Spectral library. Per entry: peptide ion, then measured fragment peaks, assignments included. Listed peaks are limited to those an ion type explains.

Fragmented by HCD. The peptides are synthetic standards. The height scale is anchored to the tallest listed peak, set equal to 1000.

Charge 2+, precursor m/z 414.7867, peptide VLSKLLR
175.119 ... 40 y1
185.165 ... 467 a2
201.123 ... 12 int LS
213.160 ... 210 b2
216.134 ... 49 int SK
265.195 ... 17 y4^2+
288.203 ... 30 y2
299.705 ... 19 y5-H2O^2+
300.191 ... 24 b3
308.711 ... 239 y5^2+
356.248 ... 20 y6-H2O^2+
365.253 ... 365 y6^2+
401.287 ... 131 y3
405.782 ... 121 parent-H2O^2+
529.382 ... 104 y4
598.404 ... 21 y5-H2O
616.414 ... 1000 y5
729.498 ... 109 y6
Match confidence: almost certain

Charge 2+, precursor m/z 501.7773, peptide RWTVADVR
157.108 ... 29 y1-H2O
158.093 ... 15 y1-NH3
175.119 ... 69 y1
257.161 ... 29 y2-NH3
274.187 ... 1000 y2
493.265 ... 52 parent-NH3^2+
614.342 ... 18 b5
660.367 ... 15 y6
712.341 ... 90 b6-NH3
729.367 ... 781 b6
828.437 ... 18 b7
846.447 ... 37 y7
Match confidence: almost certain